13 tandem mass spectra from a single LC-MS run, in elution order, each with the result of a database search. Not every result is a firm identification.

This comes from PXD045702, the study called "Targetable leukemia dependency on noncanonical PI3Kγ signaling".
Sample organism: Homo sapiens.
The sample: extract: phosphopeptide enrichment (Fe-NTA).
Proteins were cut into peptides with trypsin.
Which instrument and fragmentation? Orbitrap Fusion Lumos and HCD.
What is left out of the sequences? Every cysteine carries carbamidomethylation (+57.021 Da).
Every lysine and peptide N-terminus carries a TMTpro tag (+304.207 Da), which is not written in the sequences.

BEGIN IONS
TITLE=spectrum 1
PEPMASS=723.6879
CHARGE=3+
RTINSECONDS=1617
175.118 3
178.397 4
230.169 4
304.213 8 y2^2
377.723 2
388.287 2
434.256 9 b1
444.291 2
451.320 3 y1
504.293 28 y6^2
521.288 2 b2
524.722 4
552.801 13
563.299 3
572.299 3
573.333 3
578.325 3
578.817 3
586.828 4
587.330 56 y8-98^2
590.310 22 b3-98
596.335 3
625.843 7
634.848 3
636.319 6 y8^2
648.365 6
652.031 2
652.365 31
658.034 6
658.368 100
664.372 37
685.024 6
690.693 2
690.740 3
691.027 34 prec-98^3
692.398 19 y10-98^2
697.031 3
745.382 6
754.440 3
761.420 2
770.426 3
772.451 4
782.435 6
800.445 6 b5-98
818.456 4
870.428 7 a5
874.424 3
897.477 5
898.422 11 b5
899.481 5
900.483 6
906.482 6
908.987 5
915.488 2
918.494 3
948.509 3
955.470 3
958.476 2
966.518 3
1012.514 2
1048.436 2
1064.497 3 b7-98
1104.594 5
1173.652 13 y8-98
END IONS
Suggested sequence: ESS(ph)PIPS(ph)PTSDRK
How sure: 0.98
Modified residues: phosphorylation on S3 and phosphorylation on S7
Error: +0.3 ppm
Observed mass: 2168.042 Da
Stretches of unproven order: S3-I5, P6-S7, P8-D11

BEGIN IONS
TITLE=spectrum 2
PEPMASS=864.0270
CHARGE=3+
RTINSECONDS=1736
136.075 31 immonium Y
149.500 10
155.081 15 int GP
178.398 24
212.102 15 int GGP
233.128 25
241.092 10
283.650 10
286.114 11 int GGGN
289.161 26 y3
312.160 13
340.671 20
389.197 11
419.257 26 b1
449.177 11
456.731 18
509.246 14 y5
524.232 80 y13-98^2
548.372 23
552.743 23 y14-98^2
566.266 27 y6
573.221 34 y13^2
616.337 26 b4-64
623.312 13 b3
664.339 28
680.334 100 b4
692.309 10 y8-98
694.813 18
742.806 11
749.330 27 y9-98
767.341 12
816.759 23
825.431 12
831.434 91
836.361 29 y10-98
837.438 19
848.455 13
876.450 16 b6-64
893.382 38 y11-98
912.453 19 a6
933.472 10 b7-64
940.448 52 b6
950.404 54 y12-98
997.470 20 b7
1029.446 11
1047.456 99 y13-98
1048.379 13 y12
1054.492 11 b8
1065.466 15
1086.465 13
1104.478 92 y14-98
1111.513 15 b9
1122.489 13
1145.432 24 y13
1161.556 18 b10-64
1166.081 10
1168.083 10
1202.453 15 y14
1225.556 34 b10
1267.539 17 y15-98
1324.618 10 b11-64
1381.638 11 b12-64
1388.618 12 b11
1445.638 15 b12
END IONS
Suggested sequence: NM(ox)GGPYGGGNYGPGGSGGS(ph)GGYGGR
How sure: 0.80
Next best: NM(ox)GGPYGGGNYGPGGS(ph)GGSGGYGGR 0.20
The doubt is over which residue is modified.
Observed mass: 2589.059 Da

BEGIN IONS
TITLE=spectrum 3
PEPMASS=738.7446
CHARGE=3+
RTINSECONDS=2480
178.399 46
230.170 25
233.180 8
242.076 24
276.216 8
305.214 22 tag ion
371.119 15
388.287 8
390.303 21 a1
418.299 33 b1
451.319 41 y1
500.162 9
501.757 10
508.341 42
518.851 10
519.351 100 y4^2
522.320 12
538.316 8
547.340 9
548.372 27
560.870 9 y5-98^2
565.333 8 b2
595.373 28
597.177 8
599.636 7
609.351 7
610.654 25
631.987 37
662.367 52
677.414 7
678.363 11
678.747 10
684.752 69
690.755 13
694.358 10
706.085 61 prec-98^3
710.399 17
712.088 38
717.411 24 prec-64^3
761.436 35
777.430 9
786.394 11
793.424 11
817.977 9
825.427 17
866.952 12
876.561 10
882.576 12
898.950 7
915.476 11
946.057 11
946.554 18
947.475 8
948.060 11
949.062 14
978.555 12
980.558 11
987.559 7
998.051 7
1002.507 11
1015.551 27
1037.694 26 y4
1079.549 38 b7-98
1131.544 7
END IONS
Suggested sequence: IM(ox)GPNYT(ph)PGKK
How sure: 0.98
Modified residues: oxidation on M2 and phosphorylation on T7
Error: +0.8 ppm
Observed mass: 2213.212 Da
Stretches of unproven order: G3-T7, P8-K10

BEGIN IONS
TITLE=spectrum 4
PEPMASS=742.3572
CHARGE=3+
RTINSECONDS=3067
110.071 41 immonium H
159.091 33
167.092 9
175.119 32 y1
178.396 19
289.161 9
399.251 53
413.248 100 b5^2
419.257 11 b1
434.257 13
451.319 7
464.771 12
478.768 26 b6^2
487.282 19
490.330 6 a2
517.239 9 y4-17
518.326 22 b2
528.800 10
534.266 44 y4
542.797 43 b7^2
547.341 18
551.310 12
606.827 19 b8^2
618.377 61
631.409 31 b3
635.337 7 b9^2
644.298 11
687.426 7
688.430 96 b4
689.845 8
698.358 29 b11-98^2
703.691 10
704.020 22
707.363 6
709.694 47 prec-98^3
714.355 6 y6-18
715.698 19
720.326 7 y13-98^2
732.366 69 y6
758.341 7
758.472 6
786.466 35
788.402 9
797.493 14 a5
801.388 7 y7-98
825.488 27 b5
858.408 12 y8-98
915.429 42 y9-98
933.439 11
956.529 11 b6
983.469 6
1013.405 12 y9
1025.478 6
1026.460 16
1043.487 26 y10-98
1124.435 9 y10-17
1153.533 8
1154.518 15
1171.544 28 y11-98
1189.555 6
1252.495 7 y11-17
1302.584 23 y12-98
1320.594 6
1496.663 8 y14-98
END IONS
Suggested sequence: NVLGHMQQGGS(ph)PTPFDR
How sure: 0.98
Modified residues: phosphorylation on S11
Error: +3.4 ppm
Observed mass: 2224.050 Da
Stretches of unproven order: G10-S11, P12-T13, P14-D16

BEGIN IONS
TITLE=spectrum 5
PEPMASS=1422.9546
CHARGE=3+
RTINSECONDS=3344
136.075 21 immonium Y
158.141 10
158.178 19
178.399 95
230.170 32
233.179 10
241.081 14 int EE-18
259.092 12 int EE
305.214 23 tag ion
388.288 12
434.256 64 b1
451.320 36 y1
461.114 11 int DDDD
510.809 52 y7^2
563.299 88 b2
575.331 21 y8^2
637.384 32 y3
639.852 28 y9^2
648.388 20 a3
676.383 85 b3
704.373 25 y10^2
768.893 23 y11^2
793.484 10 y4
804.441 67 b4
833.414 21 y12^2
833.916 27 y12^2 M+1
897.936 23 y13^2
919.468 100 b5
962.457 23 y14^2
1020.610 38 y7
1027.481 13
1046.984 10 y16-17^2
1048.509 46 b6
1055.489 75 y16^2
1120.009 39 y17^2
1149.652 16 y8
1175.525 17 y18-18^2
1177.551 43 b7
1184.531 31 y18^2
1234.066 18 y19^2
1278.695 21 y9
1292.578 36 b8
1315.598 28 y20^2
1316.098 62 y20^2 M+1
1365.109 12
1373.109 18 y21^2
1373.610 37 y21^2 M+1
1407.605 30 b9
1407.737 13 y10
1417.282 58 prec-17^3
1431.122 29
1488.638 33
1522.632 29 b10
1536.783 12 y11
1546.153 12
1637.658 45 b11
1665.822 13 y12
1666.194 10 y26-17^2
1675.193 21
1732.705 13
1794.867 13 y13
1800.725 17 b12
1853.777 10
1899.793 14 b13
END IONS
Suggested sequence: EEIQDEEDDDDYVEEGEEEEEEEEGGLRGEK
How sure: 0.99
Modified residues: only the fixed ones
Error: +0.7 ppm
Observed mass: 4265.842 Da
Stretches of unproven order: G16-E17, G25-L27, G29-E30

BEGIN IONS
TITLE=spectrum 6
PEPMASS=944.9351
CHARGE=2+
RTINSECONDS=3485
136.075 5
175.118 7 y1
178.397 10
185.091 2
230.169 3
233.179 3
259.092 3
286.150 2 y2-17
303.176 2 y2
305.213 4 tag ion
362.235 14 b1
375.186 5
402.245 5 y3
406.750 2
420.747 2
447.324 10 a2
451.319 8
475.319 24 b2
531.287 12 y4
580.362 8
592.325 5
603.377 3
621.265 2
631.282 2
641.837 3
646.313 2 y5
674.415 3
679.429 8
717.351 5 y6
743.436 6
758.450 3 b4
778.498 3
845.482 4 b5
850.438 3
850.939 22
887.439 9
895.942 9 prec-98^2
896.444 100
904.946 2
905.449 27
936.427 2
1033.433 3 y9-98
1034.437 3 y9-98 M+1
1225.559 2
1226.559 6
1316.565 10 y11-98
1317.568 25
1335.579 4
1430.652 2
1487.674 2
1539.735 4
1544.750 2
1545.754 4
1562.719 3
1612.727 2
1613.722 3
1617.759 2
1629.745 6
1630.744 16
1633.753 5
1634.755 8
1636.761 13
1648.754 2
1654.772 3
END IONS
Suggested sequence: GLPWSCS(ph)ADEVQR
How sure: 0.95
Modified residues: phosphorylation on S7
Error: +2.4 ppm
Observed mass: 1887.856 Da
Stretches of unproven order: P3-W4, C6-S7

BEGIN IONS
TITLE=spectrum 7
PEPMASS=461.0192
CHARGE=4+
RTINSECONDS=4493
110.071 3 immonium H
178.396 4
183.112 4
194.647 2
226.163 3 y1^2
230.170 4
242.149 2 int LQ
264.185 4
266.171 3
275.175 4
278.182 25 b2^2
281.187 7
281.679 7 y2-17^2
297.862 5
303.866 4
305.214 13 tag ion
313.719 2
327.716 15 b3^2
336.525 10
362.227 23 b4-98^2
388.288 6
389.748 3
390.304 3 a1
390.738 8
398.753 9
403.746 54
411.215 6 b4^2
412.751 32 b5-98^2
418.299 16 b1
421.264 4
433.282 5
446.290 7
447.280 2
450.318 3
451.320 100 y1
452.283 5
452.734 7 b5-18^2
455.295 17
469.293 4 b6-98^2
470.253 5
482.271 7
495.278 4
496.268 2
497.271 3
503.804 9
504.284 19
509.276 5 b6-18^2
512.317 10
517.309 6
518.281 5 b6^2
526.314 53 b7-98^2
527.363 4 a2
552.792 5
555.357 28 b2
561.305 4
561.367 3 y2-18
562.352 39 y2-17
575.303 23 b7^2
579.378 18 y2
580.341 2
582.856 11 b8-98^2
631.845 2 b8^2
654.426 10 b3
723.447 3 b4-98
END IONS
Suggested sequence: LHVS(ph)TINLQK
How sure: 0.98
Modified residues: phosphorylation on S4
Error: +0.4 ppm
Observed mass: 1840.048 Da
Stretches of unproven order: T5-I6

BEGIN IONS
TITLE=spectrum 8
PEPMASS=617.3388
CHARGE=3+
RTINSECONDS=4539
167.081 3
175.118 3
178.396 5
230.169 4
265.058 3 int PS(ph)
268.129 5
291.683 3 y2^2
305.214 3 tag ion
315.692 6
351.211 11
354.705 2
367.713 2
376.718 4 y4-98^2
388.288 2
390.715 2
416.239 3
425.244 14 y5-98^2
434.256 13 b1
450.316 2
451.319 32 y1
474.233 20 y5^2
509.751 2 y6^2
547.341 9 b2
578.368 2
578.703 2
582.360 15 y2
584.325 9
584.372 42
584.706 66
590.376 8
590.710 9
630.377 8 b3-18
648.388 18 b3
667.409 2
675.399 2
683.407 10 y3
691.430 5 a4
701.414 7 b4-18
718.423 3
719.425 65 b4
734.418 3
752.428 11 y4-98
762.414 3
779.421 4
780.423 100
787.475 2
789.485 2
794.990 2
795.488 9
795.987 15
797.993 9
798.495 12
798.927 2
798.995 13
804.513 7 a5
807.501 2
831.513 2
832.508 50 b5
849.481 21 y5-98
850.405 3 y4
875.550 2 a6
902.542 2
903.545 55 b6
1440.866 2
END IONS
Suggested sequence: EITALAPS(ph)TMK
How sure: 0.98
Modified residues: phosphorylation on S8
Error: +1.5 ppm
Observed mass: 1848.995 Da
Stretches of unproven order: none

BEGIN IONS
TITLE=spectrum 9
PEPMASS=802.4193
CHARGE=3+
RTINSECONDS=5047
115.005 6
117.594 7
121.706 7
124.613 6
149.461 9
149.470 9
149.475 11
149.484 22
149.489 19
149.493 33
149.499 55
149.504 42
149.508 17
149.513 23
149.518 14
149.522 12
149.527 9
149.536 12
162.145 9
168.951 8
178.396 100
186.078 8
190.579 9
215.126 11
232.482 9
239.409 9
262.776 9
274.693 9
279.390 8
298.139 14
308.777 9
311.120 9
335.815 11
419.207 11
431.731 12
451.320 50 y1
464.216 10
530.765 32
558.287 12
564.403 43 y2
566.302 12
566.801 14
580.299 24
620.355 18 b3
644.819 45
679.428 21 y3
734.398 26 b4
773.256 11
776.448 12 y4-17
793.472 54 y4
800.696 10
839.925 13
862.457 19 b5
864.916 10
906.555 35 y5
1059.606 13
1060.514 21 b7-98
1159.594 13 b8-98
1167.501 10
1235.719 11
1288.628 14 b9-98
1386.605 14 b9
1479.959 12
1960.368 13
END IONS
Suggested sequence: SVENQES(ph)VEIINDLK
How sure: 0.99
Modified residues: phosphorylation on S7
Error: -1.0 ppm
Observed mass: 2404.236 Da
Stretches of unproven order: S1-E3, E6-E9

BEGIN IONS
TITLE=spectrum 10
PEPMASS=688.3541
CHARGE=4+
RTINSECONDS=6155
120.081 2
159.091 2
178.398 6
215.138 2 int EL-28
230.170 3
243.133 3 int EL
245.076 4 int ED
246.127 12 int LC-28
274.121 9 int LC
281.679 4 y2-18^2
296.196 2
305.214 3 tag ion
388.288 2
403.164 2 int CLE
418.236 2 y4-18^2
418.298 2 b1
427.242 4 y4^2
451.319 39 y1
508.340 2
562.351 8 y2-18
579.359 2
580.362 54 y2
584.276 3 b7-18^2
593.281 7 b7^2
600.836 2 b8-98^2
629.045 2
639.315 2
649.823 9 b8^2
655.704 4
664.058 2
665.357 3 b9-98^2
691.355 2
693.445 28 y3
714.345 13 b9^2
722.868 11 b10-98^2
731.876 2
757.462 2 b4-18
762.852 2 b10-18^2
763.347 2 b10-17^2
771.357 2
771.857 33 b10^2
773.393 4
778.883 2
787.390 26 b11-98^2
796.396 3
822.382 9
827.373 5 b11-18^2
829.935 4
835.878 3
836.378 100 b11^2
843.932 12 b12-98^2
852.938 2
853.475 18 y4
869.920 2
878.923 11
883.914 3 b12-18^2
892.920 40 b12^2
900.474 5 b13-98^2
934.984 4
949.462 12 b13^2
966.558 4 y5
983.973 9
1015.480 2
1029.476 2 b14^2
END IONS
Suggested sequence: LNRSNS(ph)ELEDEILCLEK
How sure: 0.60
Next best: LNRS(ph)NSELEDEILCLEK 0.40
The doubt is over which residue is modified.
Observed mass: 2749.387 Da

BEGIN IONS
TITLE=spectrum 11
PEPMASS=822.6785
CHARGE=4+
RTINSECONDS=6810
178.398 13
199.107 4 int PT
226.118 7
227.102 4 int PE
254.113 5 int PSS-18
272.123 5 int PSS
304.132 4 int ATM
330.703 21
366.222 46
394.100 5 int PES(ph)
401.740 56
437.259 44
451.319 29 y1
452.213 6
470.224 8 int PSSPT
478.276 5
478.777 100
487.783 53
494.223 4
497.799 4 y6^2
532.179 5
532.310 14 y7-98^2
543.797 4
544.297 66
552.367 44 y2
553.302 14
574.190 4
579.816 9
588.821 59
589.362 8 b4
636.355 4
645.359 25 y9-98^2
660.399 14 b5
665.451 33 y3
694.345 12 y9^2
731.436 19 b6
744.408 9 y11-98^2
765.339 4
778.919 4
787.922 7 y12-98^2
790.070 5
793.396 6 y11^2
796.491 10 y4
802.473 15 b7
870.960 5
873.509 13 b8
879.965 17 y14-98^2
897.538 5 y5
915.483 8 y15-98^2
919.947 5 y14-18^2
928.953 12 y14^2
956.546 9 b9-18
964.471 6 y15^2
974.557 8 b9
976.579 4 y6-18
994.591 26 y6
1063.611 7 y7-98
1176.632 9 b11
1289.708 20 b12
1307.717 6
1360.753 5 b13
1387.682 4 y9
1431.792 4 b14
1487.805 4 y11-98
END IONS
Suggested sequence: AAAAAAAATMALAAPSSPTPES(ph)PTMLTK
How sure: 0.99
Modified residues: phosphorylation on S22
Error: +0.3 ppm
Observed mass: 3286.685 Da
Stretches of unproven order: A1-A4, M10-A11, P15-S17, P18-T19, P20-S22

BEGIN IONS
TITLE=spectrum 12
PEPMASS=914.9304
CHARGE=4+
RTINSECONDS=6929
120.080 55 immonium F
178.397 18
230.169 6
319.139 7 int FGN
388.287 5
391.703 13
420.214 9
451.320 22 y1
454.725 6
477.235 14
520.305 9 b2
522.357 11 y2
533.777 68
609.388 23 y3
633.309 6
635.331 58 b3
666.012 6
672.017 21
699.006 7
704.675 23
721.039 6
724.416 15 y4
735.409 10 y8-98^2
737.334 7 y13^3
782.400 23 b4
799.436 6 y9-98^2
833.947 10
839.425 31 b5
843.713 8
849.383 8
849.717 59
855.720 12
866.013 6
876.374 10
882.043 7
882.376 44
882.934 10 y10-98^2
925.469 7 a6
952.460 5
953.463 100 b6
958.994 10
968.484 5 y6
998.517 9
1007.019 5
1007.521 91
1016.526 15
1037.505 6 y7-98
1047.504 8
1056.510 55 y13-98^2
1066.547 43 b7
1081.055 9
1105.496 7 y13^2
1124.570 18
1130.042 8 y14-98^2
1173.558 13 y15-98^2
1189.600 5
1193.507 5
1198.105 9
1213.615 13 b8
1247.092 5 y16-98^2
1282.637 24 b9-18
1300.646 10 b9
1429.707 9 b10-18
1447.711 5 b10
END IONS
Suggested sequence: SQDFGNLFSFPSYS(ph)QKS(ph)EDDSAK
How sure: 0.85
Next best: SQDFGNLFSFPS(ph)YSQKS(ph)EDDSAK 0.10
The doubt is over which residue is modified.
Modified residues: phosphorylation on S14 and phosphorylation on S17
Error: -0.5 ppm
Observed mass: 3655.692 Da
Stretches of unproven order: S1-Q2, P11-S17, E18-D19

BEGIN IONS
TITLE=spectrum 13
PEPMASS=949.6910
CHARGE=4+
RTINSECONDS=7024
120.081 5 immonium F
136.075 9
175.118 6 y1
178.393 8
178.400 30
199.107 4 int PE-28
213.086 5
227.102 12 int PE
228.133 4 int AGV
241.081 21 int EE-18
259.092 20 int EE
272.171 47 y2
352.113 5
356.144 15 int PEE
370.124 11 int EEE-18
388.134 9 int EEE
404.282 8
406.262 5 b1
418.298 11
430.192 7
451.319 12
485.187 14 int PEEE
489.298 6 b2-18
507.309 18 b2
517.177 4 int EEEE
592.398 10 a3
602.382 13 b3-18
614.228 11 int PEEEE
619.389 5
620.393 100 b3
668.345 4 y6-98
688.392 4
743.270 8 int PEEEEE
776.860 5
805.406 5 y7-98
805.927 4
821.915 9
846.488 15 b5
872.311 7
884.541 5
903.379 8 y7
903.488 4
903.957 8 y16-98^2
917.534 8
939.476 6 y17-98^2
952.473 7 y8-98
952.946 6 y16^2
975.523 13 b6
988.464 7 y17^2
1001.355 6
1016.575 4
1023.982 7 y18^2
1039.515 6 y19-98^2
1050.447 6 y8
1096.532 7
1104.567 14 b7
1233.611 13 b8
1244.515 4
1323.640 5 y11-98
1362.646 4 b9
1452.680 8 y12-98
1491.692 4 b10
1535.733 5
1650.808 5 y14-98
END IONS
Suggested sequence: TTIPEEEEEEEEAAGVVVEEELFHQQGT(ph)PR
How sure: 0.99
Modified residues: phosphorylation on T28
Error: -0.6 ppm
Observed mass: 3794.735 Da
Stretches of unproven order: P4-E5, G15-L22, H24-T28